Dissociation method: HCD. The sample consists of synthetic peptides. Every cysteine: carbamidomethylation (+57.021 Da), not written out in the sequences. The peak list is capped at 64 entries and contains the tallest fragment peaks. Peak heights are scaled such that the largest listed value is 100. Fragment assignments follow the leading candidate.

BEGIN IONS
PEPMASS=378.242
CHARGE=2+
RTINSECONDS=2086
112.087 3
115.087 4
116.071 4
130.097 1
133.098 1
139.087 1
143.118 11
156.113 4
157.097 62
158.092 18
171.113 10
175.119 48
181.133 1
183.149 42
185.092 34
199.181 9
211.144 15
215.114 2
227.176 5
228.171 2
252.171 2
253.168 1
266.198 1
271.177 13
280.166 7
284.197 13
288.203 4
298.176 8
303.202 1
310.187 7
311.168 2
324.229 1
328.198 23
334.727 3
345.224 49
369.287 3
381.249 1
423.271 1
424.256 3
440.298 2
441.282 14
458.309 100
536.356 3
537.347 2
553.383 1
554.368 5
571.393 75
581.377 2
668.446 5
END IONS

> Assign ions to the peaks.
175.119 y1; 288.203 y2; 345.224 y3; 458.309 y4; 571.393 y5; 668.446 y6; 334.727 y6^2+; 185.092 b2; 298.176 b3; 158.092 y1-17; 271.177 y2-17; 328.198 y3-17; 440.298 y4-18; 441.282 y4-17; 554.368 y5-17; 280.166 b3-18; 157.097 a2; 143.118 internal LG-28; 171.113 internal LG; 183.149 internal PL-28; 199.181 internal LL-28; 211.144 internal PL; 227.176 internal LL; 284.197 internal LLG; 324.229 internal PLL; 381.249 internal PLLG; 112.087 imm R-17

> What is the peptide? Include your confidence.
{"SPLLGLR": "confident, 99%"}

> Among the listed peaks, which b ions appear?
b2 and b3.

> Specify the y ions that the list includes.
y1, y2, y3, y4, y5 and y6.